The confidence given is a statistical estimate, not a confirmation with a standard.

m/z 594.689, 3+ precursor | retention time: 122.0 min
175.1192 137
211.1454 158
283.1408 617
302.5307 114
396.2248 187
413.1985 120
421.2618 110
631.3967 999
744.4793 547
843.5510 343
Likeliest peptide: ETSLLPGQLVLPLFVR
Conf.: 0.90
Elemental formula: C84H140N20O22
Explained intensity: 97%
Measured neutral mass: 1781.045 Da
Stretches of unproven order: E1-L9, P12-L13, F14-V15
Peak labels: 175.1192 is y1; 421.2618 is y3; 631.3967 is y5; 744.4793 is y6; 843.5510 is y7; 413.1985 is b4-H2O; 211.1454 is internal-LP; 283.1408 is internal-PGQ; 396.2248 is internal-LPGQ

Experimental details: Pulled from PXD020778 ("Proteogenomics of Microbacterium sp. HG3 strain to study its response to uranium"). Organism: Microbacterium sp. The sample was digested using trypsin. Instrument for these spectra: Q Exactive HF.